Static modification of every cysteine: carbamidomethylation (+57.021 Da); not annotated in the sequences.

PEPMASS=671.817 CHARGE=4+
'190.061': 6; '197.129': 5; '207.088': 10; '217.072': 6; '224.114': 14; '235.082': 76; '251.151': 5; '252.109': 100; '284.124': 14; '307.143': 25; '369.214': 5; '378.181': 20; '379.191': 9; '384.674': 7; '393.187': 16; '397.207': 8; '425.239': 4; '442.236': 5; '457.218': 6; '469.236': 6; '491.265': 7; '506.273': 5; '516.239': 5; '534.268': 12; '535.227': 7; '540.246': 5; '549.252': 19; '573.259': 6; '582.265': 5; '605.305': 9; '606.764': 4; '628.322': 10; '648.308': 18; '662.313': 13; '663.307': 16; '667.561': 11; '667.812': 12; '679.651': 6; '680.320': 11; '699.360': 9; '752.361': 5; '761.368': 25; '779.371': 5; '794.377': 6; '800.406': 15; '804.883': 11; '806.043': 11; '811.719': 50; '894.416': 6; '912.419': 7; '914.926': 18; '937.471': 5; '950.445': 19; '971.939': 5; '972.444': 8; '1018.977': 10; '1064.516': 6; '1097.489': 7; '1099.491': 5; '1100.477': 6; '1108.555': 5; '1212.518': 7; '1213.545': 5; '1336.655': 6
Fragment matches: int. PV (197.129) | a2 (224.114) | b2-NH3 (235.082) | int. IH (251.151) | b2 (252.109) | int. PGE (284.124) | y2 (307.143) | y3 (378.181) | b7-NH3^2 (384.674) | b7^2 (393.187) | int. PGEI (397.207) | int. PVLD (425.239) | b9^2 (457.218) | y8^2 (469.236) | y4 (491.265) | int. PGEIH (534.268) | b5 (535.227) | y9-H2O^2 (540.246) | y9^2 (549.252) | b11-H2O^2 (573.259) | b11^2 (582.265) | int. PGEIHA (605.305) | y10^2 (606.764) | y5 (628.322) | b6 (648.308) | y11^2 (663.307) | precursor-NH3^4 (667.561) | precursor-NH3^4+i (667.812) | y18^3 (679.651) | b13^2 (680.320) | y6 (699.360) | y13-H2O^2 (752.361) | y13^2 (761.368) | y21^3 (779.371) | b15^2 (794.377) | y7 (800.406) | y14^2 (804.883) | y22^3 (811.719) | y16^2 (914.926) | y8 (937.471) | y17^2 (950.445) | y18^2 (1018.977) | y9 (1097.489) | y10 (1212.518)
Best hit: NHPGEIHAGYSPVLDCHTAHIACK
Estimated confidence: 0.99
Monoisotopic mass: 2683.2384 Da; Matched intensity: 83%; Bonds covered: 19 of 23; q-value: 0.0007; Precursor neutral mass: 2683.239 Da; Termini: one end was not made by the enzyme; Order not fixed by the main ion series: N1-H2, G4-E5, P12-V13, C23-K24

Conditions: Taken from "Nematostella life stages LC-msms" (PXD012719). Sample species: Nematostella vectensis. Cleaved with trypsin. Recorded with HCD fragmentation (instrument: Q Exactive).